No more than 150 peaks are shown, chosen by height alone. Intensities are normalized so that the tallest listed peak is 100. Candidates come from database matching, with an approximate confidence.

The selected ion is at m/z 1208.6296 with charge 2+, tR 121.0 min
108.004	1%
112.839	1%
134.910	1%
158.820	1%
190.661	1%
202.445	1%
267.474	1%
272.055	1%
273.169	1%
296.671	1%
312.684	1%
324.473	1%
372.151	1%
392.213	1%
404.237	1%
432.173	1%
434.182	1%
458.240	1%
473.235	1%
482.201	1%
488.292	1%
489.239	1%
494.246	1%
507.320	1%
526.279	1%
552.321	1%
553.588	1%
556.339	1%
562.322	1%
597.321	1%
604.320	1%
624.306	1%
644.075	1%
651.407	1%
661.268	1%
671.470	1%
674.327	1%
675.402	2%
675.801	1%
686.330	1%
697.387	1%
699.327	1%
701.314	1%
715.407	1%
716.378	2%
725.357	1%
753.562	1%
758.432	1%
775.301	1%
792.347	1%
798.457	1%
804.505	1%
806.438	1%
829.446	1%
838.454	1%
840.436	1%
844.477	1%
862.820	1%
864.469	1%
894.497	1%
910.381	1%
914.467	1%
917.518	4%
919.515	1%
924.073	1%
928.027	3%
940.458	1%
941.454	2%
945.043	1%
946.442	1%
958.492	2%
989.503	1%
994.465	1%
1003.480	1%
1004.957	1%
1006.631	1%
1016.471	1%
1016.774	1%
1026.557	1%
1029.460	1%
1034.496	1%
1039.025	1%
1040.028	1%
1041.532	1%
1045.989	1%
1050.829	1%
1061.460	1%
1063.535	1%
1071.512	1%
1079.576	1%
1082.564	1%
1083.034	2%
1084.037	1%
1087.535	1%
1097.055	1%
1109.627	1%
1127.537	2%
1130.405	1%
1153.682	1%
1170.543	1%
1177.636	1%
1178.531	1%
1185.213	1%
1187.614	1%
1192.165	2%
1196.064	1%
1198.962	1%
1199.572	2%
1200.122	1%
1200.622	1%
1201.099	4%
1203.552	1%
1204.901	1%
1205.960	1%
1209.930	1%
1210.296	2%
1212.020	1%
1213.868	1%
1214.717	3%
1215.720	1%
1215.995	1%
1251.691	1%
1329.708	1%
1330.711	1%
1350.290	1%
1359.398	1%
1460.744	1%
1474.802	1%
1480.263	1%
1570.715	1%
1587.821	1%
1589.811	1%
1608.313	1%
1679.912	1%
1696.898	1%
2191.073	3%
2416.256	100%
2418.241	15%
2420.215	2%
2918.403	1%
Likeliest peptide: ILLM(+15.99)DLNEEDPTVLELGITGSK (confidence 0.90)
Mods: oxidation on M4; Molecular formula: C105H178N24O38S; Calculated monoisotopic mass: 2415.2455 Da; Error: -0.3 ppm; Backbone bonds with an ion: 9 of 21; Protein: Serum paraoxonase/arylesterase 1 (PON1, P27169); Protein positions: 85-106; Protein's organism: Homo sapiens; Precursor neutral mass: 2415.245 Da; Order not shown by the fragments: I1-L6, P11-V13, L14-E15, G17-I18, T19-K22
Interpreted peaks: 392.213 -> y4, 562.322 -> y6, 651.407 -> b6-64, 675.402 -> y7, 697.387 -> b6-18, 715.407 -> b6, 829.446 -> b7, 894.497 -> b8-64, 917.518 -> y9, 941.454 -> b8-17, 958.492 -> b8, 1087.535 -> b9, 1200.122 -> precursor-17^2+, 1200.622 -> precursor-17^2+ M+1, 1214.717 -> y12, 1215.720 -> y12 M+1, 1329.708 -> y13, 1330.711 -> y13 M+1, 1587.821 -> y15, 2416.256 -> precursor

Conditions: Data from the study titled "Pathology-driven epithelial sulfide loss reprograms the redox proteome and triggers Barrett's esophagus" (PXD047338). The sample originates from Homo sapiens. The peptides come from proteins digested with trypsin. Instrument for these spectra: timsTOF Pro 2.